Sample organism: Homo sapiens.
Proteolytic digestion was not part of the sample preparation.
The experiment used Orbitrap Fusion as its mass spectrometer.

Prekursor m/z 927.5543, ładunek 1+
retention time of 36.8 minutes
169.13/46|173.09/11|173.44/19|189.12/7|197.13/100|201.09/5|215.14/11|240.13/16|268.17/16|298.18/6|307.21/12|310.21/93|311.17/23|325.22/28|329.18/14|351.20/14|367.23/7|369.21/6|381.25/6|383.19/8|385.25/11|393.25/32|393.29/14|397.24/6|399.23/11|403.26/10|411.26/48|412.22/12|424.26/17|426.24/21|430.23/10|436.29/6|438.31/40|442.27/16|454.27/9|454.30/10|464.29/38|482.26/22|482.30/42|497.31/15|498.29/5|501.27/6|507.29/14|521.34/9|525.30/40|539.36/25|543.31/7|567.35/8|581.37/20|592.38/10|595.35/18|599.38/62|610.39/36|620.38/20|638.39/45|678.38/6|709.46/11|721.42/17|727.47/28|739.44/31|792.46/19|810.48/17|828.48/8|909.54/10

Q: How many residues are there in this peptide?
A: 9 residues long.

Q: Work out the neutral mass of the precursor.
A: 926.547 Da, which is the difference m/z − 1.00728 multiplied by 1.

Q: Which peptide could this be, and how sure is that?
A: AEKPVLTAV
Conf.: 0.99

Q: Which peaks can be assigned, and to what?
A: 173.09 is a2, 189.12 is y2, 201.09 is b2, 310.21 is int. PVL, 325.22 is int. KPV, 329.18 is b3, 385.25 is y4-H2O, 403.26 is y4, 411.26 is int. PVLT, 426.24 is b4, 438.31 is int. KPVL, 454.27 is int. EKPV, 482.30 is int. PVLTA, 497.31 is a5, 507.29 is b5-H2O, 525.30 is b5, 581.37 is y6-H2O, 599.38 is y6, 610.39 is a6, 620.38 is b6-H2O, 638.39 is b6, 709.46 is y7-H2O, 721.42 is b7-H2O, 727.47 is y7, 739.44 is b7, 792.46 is b8-H2O, 810.48 is b8, 909.54 is precursor-H2O